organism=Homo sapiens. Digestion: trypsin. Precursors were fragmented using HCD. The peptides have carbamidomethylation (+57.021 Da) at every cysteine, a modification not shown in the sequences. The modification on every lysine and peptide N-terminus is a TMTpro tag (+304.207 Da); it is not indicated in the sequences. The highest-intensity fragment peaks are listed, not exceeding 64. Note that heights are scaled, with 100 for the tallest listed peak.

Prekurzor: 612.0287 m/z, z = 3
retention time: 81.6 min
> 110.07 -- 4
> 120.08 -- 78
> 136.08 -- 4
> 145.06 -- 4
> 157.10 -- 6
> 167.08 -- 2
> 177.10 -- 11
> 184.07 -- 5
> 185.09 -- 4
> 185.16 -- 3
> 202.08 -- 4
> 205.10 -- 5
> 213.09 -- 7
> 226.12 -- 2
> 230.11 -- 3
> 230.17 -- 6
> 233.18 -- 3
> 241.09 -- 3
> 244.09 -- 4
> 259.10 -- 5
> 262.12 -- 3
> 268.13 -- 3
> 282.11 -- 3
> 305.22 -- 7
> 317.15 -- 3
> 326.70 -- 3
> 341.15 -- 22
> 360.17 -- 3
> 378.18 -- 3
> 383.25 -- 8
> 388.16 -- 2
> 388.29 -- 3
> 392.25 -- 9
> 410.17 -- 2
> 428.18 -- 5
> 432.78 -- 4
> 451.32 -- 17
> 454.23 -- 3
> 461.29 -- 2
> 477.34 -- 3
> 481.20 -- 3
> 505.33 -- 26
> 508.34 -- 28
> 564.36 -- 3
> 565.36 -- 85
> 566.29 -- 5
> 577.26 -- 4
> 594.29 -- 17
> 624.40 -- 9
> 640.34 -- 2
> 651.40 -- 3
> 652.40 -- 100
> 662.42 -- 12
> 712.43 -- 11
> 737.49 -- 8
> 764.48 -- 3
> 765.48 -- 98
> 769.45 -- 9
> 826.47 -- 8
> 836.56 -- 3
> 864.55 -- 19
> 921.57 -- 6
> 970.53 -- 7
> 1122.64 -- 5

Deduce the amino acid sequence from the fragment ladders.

Precursor m/z 612.0287 at 3+ works out to 1833.064 Da neutral mass.

y-ion ladder, read starting at the C-terminus, from H2O plus a proton (19.018):
y1 451.32: +432.30 = K(+304.21)
y2 508.34: +57.02 = G
y3 565.36: +57.02 = G
y4 712.43: +147.07 = F
y5 769.45: +57.02 = G
y6 826.47: +57.02 = G
y8 970.53: +144.06 = a gap that may be G + S (this step gives no order)
What is left from the last y ion to MH+: 863.54 = unidentified residues

For the b series, read from the N-terminus and start from a proton (1.007):
b1 392.25: +391.24 = S with the terminal +304.21
b2 505.33: +113.08 = L/I
b3 652.40: +147.07 = F
b4 765.48: +113.08 = L/I
b5 864.55: +99.07 = V
b6 921.57: +57.02 = G
b ion 1122.64: +201.07 = a gap that may be N + S (this step gives no order)

b 921.57 plus y 826.47 differs from the neutral mass plus two protons by 87.04 = S

The matching sequence is SLFLVGSGGFGGK, which has a calculated mass of 1833.065 Da. The masses do not tell L from I, so that choice is not read from the ladders.

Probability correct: 0.99
Peaks accounted for: {"immonium F": 120.08, "internal GS": 145.06, "internal VG": 157.10, "internal GF-CO": 177.10, "internal GSG-H2O": 184.07, "internal GSG": 202.08, "internal GF": 205.10, "internal GSGG": 259.10, "internal GGF": 262.12, "intact tag": 305.22, "b1+": 392.25, "y1+": 451.32, "a2+": 477.34, "b2+": 505.33, "y2+": 508.34, "y3+": 565.36, "a3+": 624.40, "b3+": 652.40, "y4+": 712.43, "a4+": 737.49, "b4+": 765.48, "y5+": 769.45, "y6+": 826.47, "a5+": 836.56, "b5+": 864.55, "b6+": 921.57, "y8+": 970.53, "b9+": 1122.64}